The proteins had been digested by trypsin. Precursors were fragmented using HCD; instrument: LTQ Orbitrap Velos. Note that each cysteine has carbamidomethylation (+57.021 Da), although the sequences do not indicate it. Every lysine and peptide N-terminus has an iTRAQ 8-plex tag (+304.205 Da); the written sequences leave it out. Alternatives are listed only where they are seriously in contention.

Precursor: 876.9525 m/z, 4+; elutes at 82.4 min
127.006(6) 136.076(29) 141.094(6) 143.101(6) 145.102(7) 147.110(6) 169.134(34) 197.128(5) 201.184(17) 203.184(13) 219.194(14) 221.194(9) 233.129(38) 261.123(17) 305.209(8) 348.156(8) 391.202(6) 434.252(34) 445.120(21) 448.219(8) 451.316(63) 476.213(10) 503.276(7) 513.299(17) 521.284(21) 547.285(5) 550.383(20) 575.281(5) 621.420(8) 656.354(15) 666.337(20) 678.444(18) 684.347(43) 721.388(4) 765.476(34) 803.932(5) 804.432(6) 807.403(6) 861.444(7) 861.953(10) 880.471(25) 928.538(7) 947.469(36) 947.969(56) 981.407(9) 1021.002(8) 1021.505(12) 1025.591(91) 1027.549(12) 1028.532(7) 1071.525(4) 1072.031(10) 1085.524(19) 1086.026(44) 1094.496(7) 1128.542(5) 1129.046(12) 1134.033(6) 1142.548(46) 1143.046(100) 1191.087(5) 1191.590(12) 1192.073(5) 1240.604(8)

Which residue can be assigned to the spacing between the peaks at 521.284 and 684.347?
The separation is 163.063, consistent with tyrosine (Y) at residue mass 163.063.

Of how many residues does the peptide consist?
Its length is 25 residues.

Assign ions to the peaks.
mz,ion
136.08,imm(Y)
169.13,internal PV-28
197.13,internal PV
233.13,internal YP-28
261.12,internal YP
305.21,whole tag
348.16,internal SYP
434.25,b(1)
451.32,y(1)
476.21,internal PYSGA
503.28,b(2)-18
513.30,y(7)^2+
521.28,b(2)
550.38,y(2)
575.28,internal PYSGAV
621.42,y(3)
656.35,a(3)
666.34,b(3)-18
678.44,y(4)
684.35,b(3)
765.48,y(5)
803.93,b(10)^2+
804.43,b(10)^2+ M+1
861.44,b(11)^2+
861.95,b(11)^2+ M+1
880.47,b(5)
928.54,y(6)
947.47,b(13)^2+
947.97,b(13)^2+ M+1
1021.00,b(14)^2+
1021.51,b(14)^2+ M+1
1025.59,y(7)
1085.52,b(15)^2+
1086.03,b(15)^2+ M+1
1134.03,b(16)-17^2+
1142.55,b(16)^2+
1143.05,b(16)^2+ M+1
1240.60,b(18)^2+

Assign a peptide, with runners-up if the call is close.
ESYPVFYLFRDGDFENPVPYSGAVK (confident, 99%)

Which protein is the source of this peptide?
Endoplasmic reticulum resident protein 29 (Erp29, P52555, Rattus norvegicus), residues 113 to 137.

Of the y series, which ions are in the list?
y1, y2, y3, y4, y5, y6 and y7.

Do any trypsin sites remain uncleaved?
It contains 1, located after R10.